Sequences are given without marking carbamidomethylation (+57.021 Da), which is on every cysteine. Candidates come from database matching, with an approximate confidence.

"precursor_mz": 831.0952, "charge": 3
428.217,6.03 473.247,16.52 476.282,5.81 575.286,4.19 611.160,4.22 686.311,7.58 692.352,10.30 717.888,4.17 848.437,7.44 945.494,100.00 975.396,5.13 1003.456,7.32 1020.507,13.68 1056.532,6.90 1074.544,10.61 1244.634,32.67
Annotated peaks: b4+ 428.217 | y9++ 473.247 | y4+ 476.282 | b5+ 575.286 | y6+ 692.352 | y8+ 848.437 | y9+ 945.494 | b9-H2O+ 1003.456 | y10-H2O+ 1056.532 | y10+ 1074.544 | y12+ 1244.634
Likeliest peptide: EAQVFDPFSILGLEPGVTDSEIK
Reliability: 0.90
Modifications: none; Formula: C113H175N25O38; Error: +4.3 ppm; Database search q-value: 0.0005; Precursor neutral mass: 2490.264 Da

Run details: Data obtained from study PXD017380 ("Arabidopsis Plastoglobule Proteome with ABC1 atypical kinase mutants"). Organism of origin: Arabidopsis thaliana. Recorded for this sample: strain: Col-0; time: 2.5 weeks growth; medium: soil, 16 hour photoperiod. Proteolysis was carried out with trypsin. Spectra from Q Exactive.